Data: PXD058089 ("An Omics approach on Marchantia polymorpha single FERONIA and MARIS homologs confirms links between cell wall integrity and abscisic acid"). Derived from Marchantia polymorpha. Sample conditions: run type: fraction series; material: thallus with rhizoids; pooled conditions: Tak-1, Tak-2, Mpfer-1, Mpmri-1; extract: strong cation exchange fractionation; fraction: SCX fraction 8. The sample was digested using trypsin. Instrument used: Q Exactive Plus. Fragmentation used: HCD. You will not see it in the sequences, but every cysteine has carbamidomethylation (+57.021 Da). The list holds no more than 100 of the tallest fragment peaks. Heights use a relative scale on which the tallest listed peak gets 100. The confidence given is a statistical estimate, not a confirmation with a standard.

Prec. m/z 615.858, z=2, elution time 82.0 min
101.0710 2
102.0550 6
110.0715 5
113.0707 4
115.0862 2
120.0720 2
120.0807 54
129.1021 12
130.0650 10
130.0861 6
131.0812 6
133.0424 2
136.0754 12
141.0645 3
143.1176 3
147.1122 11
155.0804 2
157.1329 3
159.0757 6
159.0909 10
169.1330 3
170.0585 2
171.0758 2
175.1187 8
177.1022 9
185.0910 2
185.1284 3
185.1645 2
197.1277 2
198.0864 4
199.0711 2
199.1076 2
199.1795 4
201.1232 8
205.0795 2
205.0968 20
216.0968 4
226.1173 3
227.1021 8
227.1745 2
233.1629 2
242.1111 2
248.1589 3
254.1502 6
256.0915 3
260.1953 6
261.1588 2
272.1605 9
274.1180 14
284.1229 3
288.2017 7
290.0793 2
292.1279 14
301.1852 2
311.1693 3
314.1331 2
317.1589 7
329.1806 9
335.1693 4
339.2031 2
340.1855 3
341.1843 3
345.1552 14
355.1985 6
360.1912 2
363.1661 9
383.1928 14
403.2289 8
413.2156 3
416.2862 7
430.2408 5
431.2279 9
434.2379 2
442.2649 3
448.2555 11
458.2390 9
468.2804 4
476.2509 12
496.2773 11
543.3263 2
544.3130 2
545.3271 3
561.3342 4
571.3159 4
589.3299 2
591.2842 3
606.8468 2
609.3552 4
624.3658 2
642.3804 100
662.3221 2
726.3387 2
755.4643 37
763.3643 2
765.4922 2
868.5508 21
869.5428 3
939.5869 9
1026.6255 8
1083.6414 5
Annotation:
| m/z | ion |
|---|---|
| 147.1122 | y1 +K |
| 260.1953 | y2 +L |
| 416.2862 | y4 +GV |
| 545.3271 | y5 +E |
| 642.3804 | y6 +P |
| 755.4643 | y7 +I |
| 868.5508 | y8 +L |
| 939.5869 | y9 +A |
| 1026.6255 | y10 +S |
| 1083.6414 | y11 +G |
| 205.0968 | b2 +FG |
| 292.1279 | b3 +S |
| 363.1661 | b4 +A |
| 476.2509 | b5 +L |
| 589.3299 | b6 +I |
| 129.1021 | y1-H2O |
| 130.0861 | y1-NH3 |
| 624.3658 | y6-H2O |
| 274.1180 | b3-H2O |
| 345.1552 | b4-H2O |
| 458.2390 | b5-H2O |
| 571.3159 | b6-H2O |
| 177.1022 | a2 |
| 335.1693 | a4 |
| 448.2555 | a5 |
| 606.8468 | prec-H2O++ |
| 131.0812 | int(SA-CO) |
| 141.0645 | int(SA-H2O) |
| 157.1329 | int(AL-CO) |
| 159.0757 | int(SA) |
| 185.1284 | int(AL) |
| 198.0864 | int(GSA-H2O) |
| 199.1076 | int(PE-CO) |
| 199.1795 | int(LI-CO) |
| 216.0968 | int(GSA) |
| 227.1021 | int(PE) |
| 227.1745 | int(LI) |
| 254.1502 | int(SAL-H2O) |
| 272.1605 | int(SAL) |
| 284.1229 | int(PEG) |
| 329.1806 | int(GSAL) |
| 340.1855 | int(IPE) |
| 383.1928 | int(PEGV) |
| 496.2773 | int(PEGVL) |
| 102.0550 | immonium E |
| 120.0807 | immonium F |
Top hit: FGSALIPEGVLK (0.99)
Modifications: none | Monoisotopic mass: 1229.7020 Da | Intensity explained: 72% | From protein: Queuine tRNA-ribosyltransferase catalytic subunit 1 (AXG93_2931s1380, A0A176VXL4) | Measured neutral mass: 1229.701 Da | Order not fixed by the main ion series: G9-V10